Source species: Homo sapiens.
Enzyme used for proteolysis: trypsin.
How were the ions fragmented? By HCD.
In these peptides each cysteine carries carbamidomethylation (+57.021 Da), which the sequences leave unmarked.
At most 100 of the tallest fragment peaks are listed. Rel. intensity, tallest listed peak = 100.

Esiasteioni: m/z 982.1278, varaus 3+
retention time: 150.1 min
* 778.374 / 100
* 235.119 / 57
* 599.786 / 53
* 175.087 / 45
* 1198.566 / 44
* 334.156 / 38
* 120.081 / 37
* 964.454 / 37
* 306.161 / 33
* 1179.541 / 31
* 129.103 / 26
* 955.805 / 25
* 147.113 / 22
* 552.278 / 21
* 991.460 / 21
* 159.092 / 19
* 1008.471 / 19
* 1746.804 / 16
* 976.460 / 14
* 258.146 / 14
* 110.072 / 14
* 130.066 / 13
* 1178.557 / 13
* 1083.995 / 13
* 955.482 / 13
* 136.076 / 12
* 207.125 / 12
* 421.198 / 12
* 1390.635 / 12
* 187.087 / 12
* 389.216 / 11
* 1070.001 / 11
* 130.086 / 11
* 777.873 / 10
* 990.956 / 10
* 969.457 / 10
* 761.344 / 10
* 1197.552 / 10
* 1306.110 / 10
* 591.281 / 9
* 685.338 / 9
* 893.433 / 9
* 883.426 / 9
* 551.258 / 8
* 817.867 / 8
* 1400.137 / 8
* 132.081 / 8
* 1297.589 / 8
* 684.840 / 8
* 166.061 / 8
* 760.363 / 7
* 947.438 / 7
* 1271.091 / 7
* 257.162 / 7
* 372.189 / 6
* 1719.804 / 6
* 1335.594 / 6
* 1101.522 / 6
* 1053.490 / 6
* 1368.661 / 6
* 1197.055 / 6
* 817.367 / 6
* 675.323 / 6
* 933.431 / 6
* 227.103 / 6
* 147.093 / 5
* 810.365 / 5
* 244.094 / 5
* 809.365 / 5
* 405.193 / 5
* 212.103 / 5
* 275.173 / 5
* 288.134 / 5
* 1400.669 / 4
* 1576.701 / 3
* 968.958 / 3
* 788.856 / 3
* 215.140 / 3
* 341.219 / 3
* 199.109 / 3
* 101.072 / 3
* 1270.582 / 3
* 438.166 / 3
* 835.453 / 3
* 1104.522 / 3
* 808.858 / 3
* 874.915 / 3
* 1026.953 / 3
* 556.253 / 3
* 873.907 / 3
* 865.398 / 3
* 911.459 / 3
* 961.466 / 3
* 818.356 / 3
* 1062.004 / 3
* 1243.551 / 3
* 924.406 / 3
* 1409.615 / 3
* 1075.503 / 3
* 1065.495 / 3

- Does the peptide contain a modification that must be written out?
  Yes. Mods: deamidation on N8.

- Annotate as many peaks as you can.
  y6 778.37, internal-PH 235.12, y9²⁺ 599.79, y9 1198.57, b2 334.16, immonium F 120.08, y7 964.45, a2 306.16, b10 1179.54, y1-H2O 129.10, y1 147.11, y4 552.28, b8-NH3 991.46, immonium W 159.09, b8 1008.47, b16 1746.80, prec-NH3³⁺ 976.46, y2-NH3 258.15, immonium H 110.07, b19²⁺ 1084.00, immonium Y 136.08, internal-PH-CO 207.13, internal-PHW 421.20, b12 1390.64, y3 389.22, y1-NH3 130.09, y13²⁺ 777.87, b18²⁺ 990.96, y6-NH3 761.34, b21²⁺+i 1197.55, y23²⁺ 1306.11, y9-NH3²⁺ 591.28, y11²⁺+i 685.34, b7 893.43, y15²⁺ 883.43, y8²⁺ 551.26, b15²⁺+i 817.87, y23-NH3²⁺ 1297.59, y11²⁺ 684.84, y6-H2O 760.36, y7-NH3 947.44, y22²⁺+i 1271.09, y2-H2O 257.16, y3-NH3 372.19, b23²⁺ 1335.59, y8 1101.52, y11 1368.66, b21²⁺ 1197.06, b15²⁺ 817.37, internal-PE 227.10, internal-PHWPEY 810.37, internal-GEG 244.09, b15-NH3²⁺+i 809.37, b3 405.19, internal-NP 212.10, y2 275.17, b14 1576.70, y17²⁺ 968.96, b14²⁺ 788.86, internal-PE-CO 199.11, immonium Q 101.07, y22²⁺ 1270.58, y19²⁺ 1104.52, b15-NH3²⁺ 808.86, y15-NH3²⁺ 874.92, b16²⁺ 873.91, b16-NH3²⁺ 865.40, b19-NH3²⁺ 1075.50, b9 1065.50

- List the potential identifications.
    FWANFARN[+0.9840]GNPNGEGLPHWPEYNQK, probability 0.98

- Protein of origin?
  Liver carboxylesterase 1 (CES1, P23141), residues 499 to 523.